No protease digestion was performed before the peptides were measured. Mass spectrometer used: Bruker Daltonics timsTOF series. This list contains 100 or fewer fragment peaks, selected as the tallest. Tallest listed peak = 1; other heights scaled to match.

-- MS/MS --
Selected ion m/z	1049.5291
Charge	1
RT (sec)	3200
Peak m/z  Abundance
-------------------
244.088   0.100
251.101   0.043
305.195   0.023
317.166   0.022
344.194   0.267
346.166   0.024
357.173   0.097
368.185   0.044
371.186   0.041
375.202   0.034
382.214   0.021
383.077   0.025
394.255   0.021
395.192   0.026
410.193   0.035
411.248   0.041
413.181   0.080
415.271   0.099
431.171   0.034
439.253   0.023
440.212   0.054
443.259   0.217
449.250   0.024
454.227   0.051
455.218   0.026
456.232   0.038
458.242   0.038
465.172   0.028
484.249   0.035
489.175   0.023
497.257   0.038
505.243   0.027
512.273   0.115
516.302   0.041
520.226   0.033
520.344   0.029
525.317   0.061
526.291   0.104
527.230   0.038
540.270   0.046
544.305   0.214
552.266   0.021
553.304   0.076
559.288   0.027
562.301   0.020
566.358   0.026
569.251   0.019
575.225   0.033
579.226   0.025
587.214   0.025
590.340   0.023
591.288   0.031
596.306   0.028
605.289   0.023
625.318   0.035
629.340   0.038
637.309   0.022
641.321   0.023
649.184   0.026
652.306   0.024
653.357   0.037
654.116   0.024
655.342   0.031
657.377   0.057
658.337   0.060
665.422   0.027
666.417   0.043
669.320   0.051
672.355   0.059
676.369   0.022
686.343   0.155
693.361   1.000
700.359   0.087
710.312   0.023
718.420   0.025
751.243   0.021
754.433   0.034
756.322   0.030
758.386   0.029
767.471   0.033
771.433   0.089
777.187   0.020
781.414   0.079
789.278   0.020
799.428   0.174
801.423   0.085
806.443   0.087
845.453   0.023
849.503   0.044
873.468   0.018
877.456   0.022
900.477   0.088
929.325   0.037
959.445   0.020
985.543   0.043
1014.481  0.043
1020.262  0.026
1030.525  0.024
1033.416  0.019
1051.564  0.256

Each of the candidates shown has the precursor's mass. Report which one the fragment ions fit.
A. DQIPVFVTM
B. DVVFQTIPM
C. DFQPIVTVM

A fits best. Matched b and y ions per candidate: 11 for A, 1 for B and 4 for C.

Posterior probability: 0.99
Fragment annotation:
mz,ion
244.088,b2
251.101,y2
344.194,internal-PVF
357.173,b3
443.259,internal-PVFV
454.227,b4
544.305,internal-PVFVT
553.304,b5
596.306,y5
693.361,y6
700.359,b6
771.433,a7
781.414,b7-H2O
799.428,b7
806.443,y7
900.477,b8